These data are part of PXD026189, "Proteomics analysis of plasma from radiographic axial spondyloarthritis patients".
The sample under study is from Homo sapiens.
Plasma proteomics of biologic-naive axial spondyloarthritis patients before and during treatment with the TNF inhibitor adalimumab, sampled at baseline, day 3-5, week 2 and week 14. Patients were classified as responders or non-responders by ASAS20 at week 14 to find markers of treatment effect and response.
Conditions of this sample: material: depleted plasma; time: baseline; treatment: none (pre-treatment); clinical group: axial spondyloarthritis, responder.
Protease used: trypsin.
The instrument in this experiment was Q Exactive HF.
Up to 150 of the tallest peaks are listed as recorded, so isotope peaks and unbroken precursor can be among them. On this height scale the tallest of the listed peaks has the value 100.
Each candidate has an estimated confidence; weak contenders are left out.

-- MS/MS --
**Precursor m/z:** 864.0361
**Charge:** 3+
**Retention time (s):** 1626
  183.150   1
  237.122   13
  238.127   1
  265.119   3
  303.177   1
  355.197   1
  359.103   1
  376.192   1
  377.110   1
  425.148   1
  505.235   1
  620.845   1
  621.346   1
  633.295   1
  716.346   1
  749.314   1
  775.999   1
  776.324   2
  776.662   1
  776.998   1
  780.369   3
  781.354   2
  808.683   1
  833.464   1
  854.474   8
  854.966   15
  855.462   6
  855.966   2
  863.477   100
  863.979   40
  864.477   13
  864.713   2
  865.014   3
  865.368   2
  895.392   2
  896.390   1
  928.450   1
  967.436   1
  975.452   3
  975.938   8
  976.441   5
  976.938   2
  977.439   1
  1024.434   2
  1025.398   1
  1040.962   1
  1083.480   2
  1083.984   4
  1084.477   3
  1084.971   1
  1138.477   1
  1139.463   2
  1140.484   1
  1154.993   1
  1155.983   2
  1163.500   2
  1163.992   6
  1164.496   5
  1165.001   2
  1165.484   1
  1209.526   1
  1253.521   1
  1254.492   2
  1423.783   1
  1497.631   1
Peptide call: TYC(cam)SEPEKVDKDNEDFQESNR
Conf.: very high
Modified residues: carbamidomethylation on C3
Elemental formula: C106H160N30O44S
Error: -2.3 ppm
Matched intensity: 21%
Cleavages seen: 12 of 20
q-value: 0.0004
Species: Homo sapiens
Precursor neutral mass: 2589.086 Da
Order not fixed by the main ion series: T1-Y2, S4-E5, P6-D10, S19-R21
Ions assigned: a2 (237.122); y19++ 13C (1163.992); y19++ 13C2 (1164.496); y18++ 13C (1083.984); y16++ (975.452); y6 (780.369); y18++ 13C2 (1084.477); b2 (265.119); y19++ (1163.500); y19++ 13C3 (1165.001); y7 (895.392); y8 (1024.434); y18++ (1083.480); int. PEK (355.197); b3 (425.148); b10 (1209.526); a2 13C (238.127); y19-NH3++ (1154.993); y18++ 13C3 (1084.971); int. C(cam)SE (377.110); y3 (376.192); y9 (1138.477); y4 (505.235); y5 (633.295); int. C(cam)SE-H2O (359.103); y10 (1253.521); y19+++ (775.999); y7 13C (896.390)